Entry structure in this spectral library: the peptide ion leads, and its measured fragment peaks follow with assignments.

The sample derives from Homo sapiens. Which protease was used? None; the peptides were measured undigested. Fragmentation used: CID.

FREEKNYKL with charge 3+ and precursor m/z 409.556
129.102 : 8, 132.102 : 6 y1, 151.133 : 14, 178.241 : 8, 178.251 : 10, 192.980 : 10, 210.991 : 24, 229.001 : 20, 253.016 : 9, 260.196 : 4 y2
271.027 : 44, 278.023 : 5, 287.149 : 4 b2-NH3, 289.037 : 18, 292.165 : 5, 304.176 : 9 b2, 324.690 : 4 y5-NH3(2+), 331.063 : 37, 333.202 : 4 y5(2+), 333.703 : 4
336.677 : 6 b5-H2O(2+), 345.681 : 5 b5(2+), 349.074 : 88, 354.677 : 4, 365.207 : 4, 365.857 : 9, 367.270 : 7, 371.860 : 12, 383.474 : 4, 388.718 : 44 y6-H2O(2+)
389.477 : 10, 389.897 : 6, 391.208 : 3, 391.669 : 4, 393.638 : 5, 393.698 : 6 b6-H2O(2+), 394.191 : 4 b6-NH3(2+), 394.219 : 7, 396.842 : 5, 397.042 : 4
397.550 : 11, 397.723 : 26 y6(2+), 397.877 : 13, 423.260 : 6 y3, 433.219 : 47 b3, 433.513 : 3, 475.230 : 4 b7-H2O(2+), 475.724 : 4 b7-NH3(2+), 483.245 : 3, 484.234 : 9 b7(2+)
488.762 : 6, 492.748 : 5, 496.917 : 5, 520.276 : 4 y4-NH3, 537.303 : 17 y4, 539.279 : 4 b8-H2O(2+), 539.771 : 12 b8-NH3(2+), 547.737 : 10, 548.282 : 88 b8(2+), 549.241 : 12
557.287 : 100, 562.262 : 17 b4, 690.355 : 9 b5, 967.462 : 5 b7
Confidence in the match: 0.99